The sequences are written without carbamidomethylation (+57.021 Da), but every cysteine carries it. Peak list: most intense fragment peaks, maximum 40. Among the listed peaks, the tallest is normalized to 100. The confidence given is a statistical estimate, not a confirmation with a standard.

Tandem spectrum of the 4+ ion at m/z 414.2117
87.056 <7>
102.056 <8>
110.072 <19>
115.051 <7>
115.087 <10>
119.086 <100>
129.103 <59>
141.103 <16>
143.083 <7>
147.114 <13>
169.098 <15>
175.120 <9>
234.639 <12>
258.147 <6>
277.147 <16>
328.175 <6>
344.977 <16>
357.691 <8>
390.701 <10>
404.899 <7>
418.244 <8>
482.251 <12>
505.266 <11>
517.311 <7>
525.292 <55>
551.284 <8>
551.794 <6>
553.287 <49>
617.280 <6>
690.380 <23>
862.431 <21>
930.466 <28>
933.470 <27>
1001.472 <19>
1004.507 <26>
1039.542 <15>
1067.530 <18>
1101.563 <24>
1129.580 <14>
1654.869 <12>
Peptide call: GGGRPGAPAAGDGKTEQK, 0.99
Mods: none
Formula: C67H112N24O25
Matched intensity: 51%
Cleavages seen: 10 of 17
Protein's organism: Homo sapiens
Neutral mass: 1652.818 Da
Fragment annotation:
87.056 <7> (a2)
102.056 <8> (imm(E))
110.072 <19> (unknown)
115.051 <7> (b2)
115.087 <10> (unknown)
119.086 <100> (unknown)
129.103 <59> (y1-H2O)
141.103 <16> (unknown)
143.083 <7> (unknown)
147.114 <13> (y1)
169.098 <15> (unknown)
175.120 <9> (unknown)
234.639 <12> (unknown)
258.147 <6> (y2-NH3)
277.147 <16> (b7++)
328.175 <6> (b4)
344.977 <16> (unknown)
357.691 <8> (unknown)
390.701 <10> (unknown)
404.899 <7> (unknown)
418.244 <8> (unknown)
482.251 <12> (b6)
505.266 <11> (y4)
517.311 <7> (unknown)
525.292 <55> (a7)
551.284 <8> (y11++)
551.794 <6> (unknown)
553.287 <49> (b7)
617.280 <6> (unknown)
690.380 <23> (y6)
862.431 <21> (y8)
930.466 <28> (unknown)
933.470 <27> (y9)
1001.472 <19> (unknown)
1004.507 <26> (y10)
1039.542 <15> (unknown)
1067.530 <18> (unknown)
1101.563 <24> (y11)
1129.580 <14> (unknown)
1654.869 <12> (unknown)

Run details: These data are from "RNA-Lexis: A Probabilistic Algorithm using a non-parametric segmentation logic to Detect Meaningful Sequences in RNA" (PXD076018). Origin (species): Homo sapiens. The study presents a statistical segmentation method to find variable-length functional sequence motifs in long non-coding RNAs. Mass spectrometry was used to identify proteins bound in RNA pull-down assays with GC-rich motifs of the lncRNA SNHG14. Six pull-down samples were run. Peptides were produced with trypsin as the protease. Acquisition instrument: Orbitrap Exploris 480. Multiply charged fragments may be listed at their singly charged m/z, since the data were charge-deconvoluted.